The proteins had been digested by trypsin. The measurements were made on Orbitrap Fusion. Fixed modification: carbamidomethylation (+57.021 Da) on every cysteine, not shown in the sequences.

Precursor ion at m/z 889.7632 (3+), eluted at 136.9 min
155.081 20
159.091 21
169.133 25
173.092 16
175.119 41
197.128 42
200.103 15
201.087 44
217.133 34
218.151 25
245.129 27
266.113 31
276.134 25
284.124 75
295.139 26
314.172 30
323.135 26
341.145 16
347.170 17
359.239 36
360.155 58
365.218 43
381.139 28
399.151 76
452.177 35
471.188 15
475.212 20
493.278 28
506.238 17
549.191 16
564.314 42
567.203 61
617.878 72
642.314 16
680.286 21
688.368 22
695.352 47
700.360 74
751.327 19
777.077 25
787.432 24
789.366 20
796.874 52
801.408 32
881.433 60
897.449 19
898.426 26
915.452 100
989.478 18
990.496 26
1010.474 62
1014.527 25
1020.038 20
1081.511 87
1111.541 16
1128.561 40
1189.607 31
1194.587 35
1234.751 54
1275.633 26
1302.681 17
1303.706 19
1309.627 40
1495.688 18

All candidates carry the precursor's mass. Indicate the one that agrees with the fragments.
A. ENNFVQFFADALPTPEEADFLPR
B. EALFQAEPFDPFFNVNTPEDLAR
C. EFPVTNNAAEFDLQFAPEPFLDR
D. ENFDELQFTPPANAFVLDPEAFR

Selected: B, EALFQAEPFDPFFNVNTPEDLAR.

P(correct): 99%
Identified fragments: a2 at 173.09, y1 at 175.12, b2 at 201.09, b3 at 314.17, int FQA at 347.17, y3 at 359.24, int PFD at 360.16, int PFFN at 506.24, y6 at 700.36, y7 at 801.41, y8-H2O at 897.45, y8-NH3 at 898.43, y8 at 915.45, y9 at 1014.53, y10-NH3 at 1111.54, y10 at 1128.56, y11 at 1275.63